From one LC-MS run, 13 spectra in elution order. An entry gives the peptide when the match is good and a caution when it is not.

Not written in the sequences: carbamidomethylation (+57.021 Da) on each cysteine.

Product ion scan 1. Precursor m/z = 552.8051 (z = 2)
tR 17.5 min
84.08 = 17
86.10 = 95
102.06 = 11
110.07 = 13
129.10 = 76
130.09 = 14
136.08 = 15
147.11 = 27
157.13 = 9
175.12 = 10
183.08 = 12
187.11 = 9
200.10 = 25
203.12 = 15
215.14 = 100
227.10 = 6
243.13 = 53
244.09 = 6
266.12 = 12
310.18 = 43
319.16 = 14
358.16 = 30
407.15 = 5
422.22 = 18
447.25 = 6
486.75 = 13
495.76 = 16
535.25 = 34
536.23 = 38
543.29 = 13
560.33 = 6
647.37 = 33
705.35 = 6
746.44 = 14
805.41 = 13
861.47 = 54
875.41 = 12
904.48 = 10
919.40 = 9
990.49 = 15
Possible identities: {"LEDVSLKGDK selected as M+1": 0.99}
Modifications: none | Elemental formula: C47H82N12O18 | Intensity explained: 65% | Order not fixed by the main ion series: G8-D9
Assigned peaks:
84.08 immonium K-NH3
86.10 immonium L/I
102.06 immonium E
129.10 y(1)-H2O
130.09 y(1)-NH3
147.11 y(1)
187.11 VS internal
215.14 a(2)
243.13 b(2)
319.16 y(3)
358.16 b(3)
447.25 y(4)
486.75 y(9)-H2O^2
495.76 y(9)^2
543.29 precursor-H2O^2
560.33 y(5)
647.37 y(6)
746.44 y(7)
861.47 y(8)

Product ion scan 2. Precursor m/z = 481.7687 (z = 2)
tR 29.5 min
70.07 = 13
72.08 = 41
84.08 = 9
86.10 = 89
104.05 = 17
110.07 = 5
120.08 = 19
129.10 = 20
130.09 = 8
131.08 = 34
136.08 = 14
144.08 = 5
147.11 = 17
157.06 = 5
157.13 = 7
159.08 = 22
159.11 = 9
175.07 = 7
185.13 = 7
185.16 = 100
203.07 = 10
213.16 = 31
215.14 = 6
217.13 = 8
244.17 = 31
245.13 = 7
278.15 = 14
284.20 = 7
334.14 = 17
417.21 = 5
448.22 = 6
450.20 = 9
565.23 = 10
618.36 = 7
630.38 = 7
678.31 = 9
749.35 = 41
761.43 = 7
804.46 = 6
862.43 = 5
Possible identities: {"SASVNFIPK": 0.98}
Modifications: none | Elemental formula: C44H71N11O13 | Intensity explained: 47% | Order not fixed by the main ion series: S1-A2, S3-V4, N5-I7
Assigned peaks:
70.07 immonium P
72.08 immonium V
84.08 immonium K-NH3
86.10 immonium L/I
120.08 immonium F
129.10 y(1)-H2O
130.09 y(1)-NH3
131.08 a(2)
147.11 y(1)
159.08 b(2)
244.17 y(2)
448.22 SVNF internal
618.36 y(5)
804.46 y(7)

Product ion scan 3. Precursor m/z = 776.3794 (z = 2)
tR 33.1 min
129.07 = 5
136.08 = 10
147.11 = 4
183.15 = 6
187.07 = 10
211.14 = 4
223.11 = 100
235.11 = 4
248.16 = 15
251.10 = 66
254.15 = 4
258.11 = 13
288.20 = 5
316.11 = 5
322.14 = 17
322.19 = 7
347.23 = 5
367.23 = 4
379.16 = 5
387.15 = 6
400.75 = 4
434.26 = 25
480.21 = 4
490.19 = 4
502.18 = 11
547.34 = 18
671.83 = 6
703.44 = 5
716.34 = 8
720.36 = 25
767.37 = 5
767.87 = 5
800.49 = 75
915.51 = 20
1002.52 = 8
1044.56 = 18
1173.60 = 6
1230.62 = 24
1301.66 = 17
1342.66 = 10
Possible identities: unidentified

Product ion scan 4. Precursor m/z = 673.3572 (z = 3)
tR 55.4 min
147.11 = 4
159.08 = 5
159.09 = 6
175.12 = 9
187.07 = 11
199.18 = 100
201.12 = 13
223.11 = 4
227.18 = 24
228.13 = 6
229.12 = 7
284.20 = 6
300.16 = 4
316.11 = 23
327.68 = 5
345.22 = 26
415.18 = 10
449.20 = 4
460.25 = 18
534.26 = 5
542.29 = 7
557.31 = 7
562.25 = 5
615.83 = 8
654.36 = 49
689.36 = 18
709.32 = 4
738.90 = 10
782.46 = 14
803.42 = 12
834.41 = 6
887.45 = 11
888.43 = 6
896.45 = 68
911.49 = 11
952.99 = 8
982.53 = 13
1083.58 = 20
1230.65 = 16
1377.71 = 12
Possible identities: {"LIGEEVFFTAEKPPN(+0.98)AVR": 0.99}
Modifications: deamidation on N15 | Elemental formula: C93H144N22O28 | Intensity explained: 91% | Order not fixed by the main ion series: A16-V17
Assigned peaks:
159.08 GE-CO internal
175.12 y(1)
187.07 GE internal
199.18 a(2)
201.12 EV-CO internal
227.18 b(2)
229.12 EV internal
284.20 b(3)
300.16 IGE internal
316.11 GEE internal
327.68 y(6)^2
345.22 y(3)
415.18 GEEV internal
449.20 FTAE internal
460.25 y(4)
557.31 y(5)
615.83 y(11)^2
654.36 y(6)
689.36 y(12)^2
738.90 y(13)^2
782.46 y(7)
803.42 y(14)^2
887.45 y(16)-H2O^2
896.45 y(16)^2
911.49 y(8)
952.99 y(17)^2
982.53 y(9)
1083.58 y(10)
1230.65 y(11)
1377.71 y(12)

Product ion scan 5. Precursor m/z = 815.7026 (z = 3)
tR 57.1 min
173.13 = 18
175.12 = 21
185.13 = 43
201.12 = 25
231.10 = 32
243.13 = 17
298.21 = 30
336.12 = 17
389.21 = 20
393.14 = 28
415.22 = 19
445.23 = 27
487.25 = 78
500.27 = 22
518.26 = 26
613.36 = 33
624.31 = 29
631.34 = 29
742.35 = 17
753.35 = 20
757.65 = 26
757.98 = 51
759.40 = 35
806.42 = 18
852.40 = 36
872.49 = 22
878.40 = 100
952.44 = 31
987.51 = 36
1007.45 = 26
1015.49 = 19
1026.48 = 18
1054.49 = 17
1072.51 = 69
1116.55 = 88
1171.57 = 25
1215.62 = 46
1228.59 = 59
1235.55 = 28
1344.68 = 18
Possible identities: {"GDYGFSLDCSIGVGYVEHPQDK selected as M+2": 0.99}
Modifications: only the fixed ones | Elemental formula: C107H155N27O37S | Intensity explained: 32% | Order not fixed by the main ion series: G1-Y3, S6-L7, D8-I11, Y15-V16, P19-K22
Assigned peaks:
336.12 b(3)
393.14 b(4)
487.25 y(4)
624.31 y(5)
753.35 y(6)
852.40 y(15)^2
952.44 y(17)^2
1015.49 y(8)
1054.49 y(19)^2
1072.51 y(9)
1171.57 y(10)
1228.59 y(11)

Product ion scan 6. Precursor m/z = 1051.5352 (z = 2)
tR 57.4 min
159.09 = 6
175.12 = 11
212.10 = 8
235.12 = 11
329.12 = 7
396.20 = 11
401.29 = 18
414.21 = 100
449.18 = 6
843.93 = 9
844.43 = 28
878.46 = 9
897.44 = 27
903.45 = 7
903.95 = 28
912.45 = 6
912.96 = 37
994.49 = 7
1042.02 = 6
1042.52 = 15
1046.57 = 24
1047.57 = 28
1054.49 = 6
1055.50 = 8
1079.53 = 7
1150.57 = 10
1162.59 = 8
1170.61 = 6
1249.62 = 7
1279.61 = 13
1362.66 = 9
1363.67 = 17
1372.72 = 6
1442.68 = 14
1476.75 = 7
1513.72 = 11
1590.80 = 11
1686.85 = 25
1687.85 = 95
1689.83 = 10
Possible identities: {"CDGAIIVTTPQQVSIEDVR selected as M+1": 0.40, "QRELYYNSLMRSQSGAAK": 0.05}
More than one peptide fits the precursor and some of the fragments.
Assigned peaks (best match):
175.12 y(1)
1042.02 precursor-H2O^2
1042.52 precursor-NH3^2
1170.61 y(10)
1372.72 y(12)

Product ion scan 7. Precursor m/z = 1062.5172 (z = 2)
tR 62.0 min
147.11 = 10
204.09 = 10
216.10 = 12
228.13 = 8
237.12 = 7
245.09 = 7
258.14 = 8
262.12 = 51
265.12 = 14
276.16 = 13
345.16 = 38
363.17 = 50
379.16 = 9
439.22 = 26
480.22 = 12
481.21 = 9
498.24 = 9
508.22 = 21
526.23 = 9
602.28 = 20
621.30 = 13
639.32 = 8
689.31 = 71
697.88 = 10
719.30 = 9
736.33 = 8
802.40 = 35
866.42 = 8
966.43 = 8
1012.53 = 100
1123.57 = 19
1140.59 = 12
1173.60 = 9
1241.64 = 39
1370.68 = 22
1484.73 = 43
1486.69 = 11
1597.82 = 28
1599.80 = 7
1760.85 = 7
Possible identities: {"FNTYLNETQPIISYYEK selected as M+1": 0.99}
Modifications: none | Elemental formula: C99H143N21O31 | Intensity explained: 89% | Order not fixed by the main ion series: F1-N2, P10-I11
Assigned peaks:
147.11 y(1)
216.10 NT internal
228.13 LN internal
237.12 TY-CO internal
245.09 b(2)-NH3
258.14 y(2)-H2O
262.12 b(2)
265.12 TY internal
276.16 y(2)
345.16 b(3)-H2O
363.17 b(3)
379.16 NTY internal
439.22 y(3)
498.24 a(4)
508.22 b(4)-H2O
526.23 b(4)
602.28 y(4)
621.30 b(5)-H2O
639.32 b(5)
689.31 y(5)
736.33 b(6)-NH3
802.40 y(6)
966.43 b(8)-NH3
1012.53 y(8)
1123.57 y(9)-NH3
1140.59 y(9)
1241.64 y(10)
1370.68 y(11)
1484.73 y(12)
1597.82 y(13)

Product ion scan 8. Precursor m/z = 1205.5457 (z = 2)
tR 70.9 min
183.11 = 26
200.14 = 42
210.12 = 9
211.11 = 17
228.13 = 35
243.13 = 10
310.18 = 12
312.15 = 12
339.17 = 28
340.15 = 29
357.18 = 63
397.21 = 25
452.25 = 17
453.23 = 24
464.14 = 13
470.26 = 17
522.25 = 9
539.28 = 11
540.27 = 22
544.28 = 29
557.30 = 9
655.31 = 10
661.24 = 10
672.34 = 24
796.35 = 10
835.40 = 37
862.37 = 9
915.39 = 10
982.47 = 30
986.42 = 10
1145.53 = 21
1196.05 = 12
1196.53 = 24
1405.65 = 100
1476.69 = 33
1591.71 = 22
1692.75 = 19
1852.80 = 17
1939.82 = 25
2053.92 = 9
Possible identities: {"QVELSCTDAPYYFYQFSYK selected as M+1": 0.99}
Modifications: only the fixed ones | Elemental formula: C113H153N23O34S | Intensity explained: 90% | Order not fixed by the main ion series: Q1-V2, P10-Y11, Y18-K19
Assigned peaks:
200.14 a(2)
210.12 b(2)-H2O
211.11 b(2)-NH3
228.13 b(2)
243.13 EL internal
310.18 y(2)
339.17 b(3)-H2O
340.15 b(3)-NH3
357.18 b(3)
397.21 y(3)
452.25 b(4)-H2O
453.23 b(4)-NH3
464.14 SCTD internal
470.26 b(4)
539.28 b(5)-H2O
540.27 b(5)-NH3
544.28 y(4)
557.30 b(5)
655.31 y(5)-NH3
672.34 y(5)
835.40 y(6)
862.37 PYYFYQ internal
915.39 b(8)-H2O
982.47 y(7)
986.42 b(9)-H2O
1145.53 y(8)
1196.53 precursor-NH3^2
1405.65 y(10)
1476.69 y(11)
1591.71 y(12)
1692.75 y(13)
1852.80 y(14)
1939.82 y(15)

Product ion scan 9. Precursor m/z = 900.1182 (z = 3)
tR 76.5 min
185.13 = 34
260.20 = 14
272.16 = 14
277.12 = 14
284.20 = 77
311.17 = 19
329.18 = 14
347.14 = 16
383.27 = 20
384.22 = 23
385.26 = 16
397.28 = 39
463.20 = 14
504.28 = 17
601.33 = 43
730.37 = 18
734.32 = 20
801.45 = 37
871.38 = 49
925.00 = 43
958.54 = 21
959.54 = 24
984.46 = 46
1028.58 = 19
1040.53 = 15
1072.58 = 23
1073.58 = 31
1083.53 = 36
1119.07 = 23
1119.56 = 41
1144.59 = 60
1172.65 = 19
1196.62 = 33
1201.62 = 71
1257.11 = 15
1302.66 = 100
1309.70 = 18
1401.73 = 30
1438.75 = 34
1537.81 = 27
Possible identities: {"AISGMGTDDPTLVEILVIHDDDEIK selected as M+2": 0.99}
Modifications: none | Elemental formula: C116H190N28O43S | Intensity explained: 36% | Order not fixed by the main ion series: A1-I2, G6-D9, P10-L12, D20-E23, I24-K25
Assigned peaks:
185.13 b(2)
260.20 y(2)
272.16 b(3)
311.17 b(4)-H2O
329.18 b(4)
347.14 GMGT internal
734.32 y(6)
871.38 y(7)
925.00 y(16)^2
984.46 y(8)
1083.53 y(9)
1119.07 y(20)^2
1196.62 y(10)
1309.70 y(11)
1438.75 y(12)
1537.81 y(13)

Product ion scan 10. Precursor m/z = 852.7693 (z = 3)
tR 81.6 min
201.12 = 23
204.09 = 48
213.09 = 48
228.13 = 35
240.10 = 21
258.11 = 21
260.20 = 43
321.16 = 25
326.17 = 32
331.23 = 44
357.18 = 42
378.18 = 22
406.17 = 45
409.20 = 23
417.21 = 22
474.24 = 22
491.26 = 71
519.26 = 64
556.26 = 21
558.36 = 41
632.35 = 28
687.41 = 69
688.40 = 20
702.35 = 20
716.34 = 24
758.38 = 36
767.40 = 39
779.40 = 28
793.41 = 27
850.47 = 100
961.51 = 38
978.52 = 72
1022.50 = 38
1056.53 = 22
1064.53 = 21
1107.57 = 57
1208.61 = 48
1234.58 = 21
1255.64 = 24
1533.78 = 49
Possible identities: {"GGAYGILENFPDLTEQYENLAIK selected as M+1": 0.90}
Modifications: none | Elemental formula: C116H175N27O38 | Intensity explained: 75% | Order not fixed by the main ion series: G1-G5, L7-F10, P11-D12, N19-L20, I22-K23
Assigned peaks:
213.09 PD internal
228.13 NL internal
240.10 EQ-H2O internal
258.11 EQ internal
260.20 y(2)
326.17 PDL internal
331.23 y(3)
357.18 LEN internal
378.18 a(5)
406.17 b(5)
491.26 a(6)
519.26 b(6)
556.26 PDLTE internal
558.36 y(5)
687.41 y(6)
758.38 y(13)-H2O^2
767.40 y(13)^2
850.47 y(7)
961.51 y(8)-NH3
978.52 y(8)
1022.50 b(10)
1107.57 y(9)
1208.61 y(10)
1234.58 b(12)
1533.78 y(13)

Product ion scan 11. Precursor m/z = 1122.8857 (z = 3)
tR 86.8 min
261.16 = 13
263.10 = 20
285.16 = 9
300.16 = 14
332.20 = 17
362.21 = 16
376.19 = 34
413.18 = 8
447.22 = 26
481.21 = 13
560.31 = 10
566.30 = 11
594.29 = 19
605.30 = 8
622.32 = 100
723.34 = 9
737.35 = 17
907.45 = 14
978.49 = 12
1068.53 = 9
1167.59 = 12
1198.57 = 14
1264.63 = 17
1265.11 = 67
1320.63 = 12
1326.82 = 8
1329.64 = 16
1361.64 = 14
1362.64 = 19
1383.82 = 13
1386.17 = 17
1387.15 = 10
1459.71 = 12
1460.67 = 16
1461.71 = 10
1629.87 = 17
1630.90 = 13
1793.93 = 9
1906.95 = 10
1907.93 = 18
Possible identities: {"FDIAFLEPALQ(+0.98)FCTHLVYGYAGIDPYTNK selected as M+2": 0.90}
Modifications: deamidation on Q11 | Elemental formula: C159H226N34O45S | Intensity explained: 69% | Order not fixed by the main ion series: F1-D2, P8-V17, G19-Y20, G22-I23, P25-Y26, N28-K29
Assigned peaks:
261.16 y(2)
263.10 b(2)
300.16 DIA internal
332.20 IAF internal
362.21 y(3)
376.19 b(3)
447.22 b(4)
566.30 a(5)
594.29 b(5)
622.32 y(5)
737.35 y(6)
907.45 y(8)
978.49 y(9)
1198.57 y(11)
1265.11 y(22)^2
1320.63 y(23)-H2O^2
1329.64 y(23)^2
1361.64 y(12)
1362.64 y(12) iso1
1386.17 y(24)^2
1459.71 y(25)^2

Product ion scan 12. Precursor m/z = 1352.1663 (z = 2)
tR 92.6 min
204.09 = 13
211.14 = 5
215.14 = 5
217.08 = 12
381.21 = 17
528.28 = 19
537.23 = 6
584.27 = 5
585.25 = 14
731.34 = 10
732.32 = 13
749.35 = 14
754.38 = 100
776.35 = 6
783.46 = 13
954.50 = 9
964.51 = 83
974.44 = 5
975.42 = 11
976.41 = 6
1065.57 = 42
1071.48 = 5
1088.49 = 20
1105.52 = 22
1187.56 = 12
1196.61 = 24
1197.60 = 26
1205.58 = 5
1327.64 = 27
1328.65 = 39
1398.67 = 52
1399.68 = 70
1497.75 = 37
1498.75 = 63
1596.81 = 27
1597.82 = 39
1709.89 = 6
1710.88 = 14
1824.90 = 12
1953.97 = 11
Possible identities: {"SELTGNFENLVVAMMTPLPEFYAK selected as M+2": 0.80, "SELTGNFEN(+0.98)LVVAMMTPLPEFYAK selected as M+1": 0.15}
The 1 Da shift has two readings: isotope or deamidation.
Assigned peaks (best match):
211.14 PL internal
215.14 LT internal
217.08 b(2)
381.21 y(3)
528.28 y(4)
537.23 PEFY internal
584.27 b(6)-H2O
585.25 b(6)-NH3
731.34 b(7)-H2O
732.32 b(7)-NH3
749.35 b(7)
754.38 y(6)
964.51 y(8)
975.42 b(9)-NH3
1065.57 y(9)
1088.49 b(10)-NH3
1105.52 b(10)
1187.56 b(11)-NH3
1196.61 y(10)
1197.60 y(10) iso1
1327.64 y(11)
1328.65 y(11) iso1
1398.67 y(12)
1399.68 y(12) iso1
1497.75 y(13)
1498.75 y(13) iso1
1596.81 y(14)
1597.82 y(14) iso1
1709.89 y(15)

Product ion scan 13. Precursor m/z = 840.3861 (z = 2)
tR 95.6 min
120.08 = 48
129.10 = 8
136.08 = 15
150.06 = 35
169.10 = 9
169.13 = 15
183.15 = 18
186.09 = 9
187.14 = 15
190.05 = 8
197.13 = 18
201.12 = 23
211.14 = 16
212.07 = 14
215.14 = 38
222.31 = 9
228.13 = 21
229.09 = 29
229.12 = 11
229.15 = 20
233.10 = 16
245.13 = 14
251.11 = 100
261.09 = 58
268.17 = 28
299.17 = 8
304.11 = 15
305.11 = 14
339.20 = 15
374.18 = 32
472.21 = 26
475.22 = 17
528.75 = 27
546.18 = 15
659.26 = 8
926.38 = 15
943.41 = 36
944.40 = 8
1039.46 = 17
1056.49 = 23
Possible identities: {"NNSN(+0.98)DIVNAIMELTM": 0.90}
Modifications: deamidation on N4 | Elemental formula: C68H114N18O27S2 | Intensity explained: 42% | Order not fixed by the main ion series: S3-D5, V7-A9, M11-L13
Assigned peaks:
150.06 y(1)
212.07 b(2)-NH3
229.09 b(2)
233.10 y(2)-H2O
251.11 y(2)
299.17 NAI internal
374.18 IME internal
475.22 y(4)-H2O
546.18 b(5)
659.26 b(6)
926.38 b(9)-NH3
943.41 b(9)
1039.46 b(10)-NH3
1056.49 b(10)

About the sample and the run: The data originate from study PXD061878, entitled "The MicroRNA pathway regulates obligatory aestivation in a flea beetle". Origin (species): Psylliodes chrysocephalus. Sample details: material: whole body, adult females (pool of 4). Digestion enzyme: trypsin. The measurements used Q Exactive as the mass spectrometer and HCD for fragmentation.